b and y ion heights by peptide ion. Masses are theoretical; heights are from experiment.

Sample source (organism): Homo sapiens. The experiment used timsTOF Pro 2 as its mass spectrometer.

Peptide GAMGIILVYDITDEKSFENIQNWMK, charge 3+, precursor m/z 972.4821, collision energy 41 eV
278.153 12 <y2>
317.128 45 <b4>
430.212 88 <b5>
543.296 61 <b6>
578.276 48 <y4>
656.380 51 <b7>
706.334 25 <y5>
810.421 76 <b15^2>
819.418 32 <y6>
999.467 27 <y16^2>
1033.539 13 <b10>
1080.999 14 <y17^2>
1105.556 26 <b20^2>
1130.533 31 <y18^2>
1187.075 100 <y19^2>
1243.617 92 <y20^2>
1296.604 12 <y10>
1300.159 12 <y21^2>
1328.670 35 <y22^2>
1668.769 43 <y13>

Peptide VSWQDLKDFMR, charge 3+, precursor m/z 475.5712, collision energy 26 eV
348.679 21 <y5^2>
405.221 16 <y6^2>
453.228 40 <y3>
526.763 82 <y8^2>
568.255 100 <y4>
616.273 35 <b5>
619.803 34 <y9^2>
663.319 84 <y10^2>
696.350 16 <y5>
809.434 40 <y6>
924.461 92 <y7>
1052.519 37 <y8>

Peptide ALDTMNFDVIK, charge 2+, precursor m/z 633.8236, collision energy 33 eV
260.197 40 <y2>
359.265 12 <y3>
401.203 45 <b4>
474.292 100 <y4>
621.361 13 <y5>
735.404 95 <y6>
866.444 58 <y7>
967.492 34 <y8>
1082.519 95 <y9>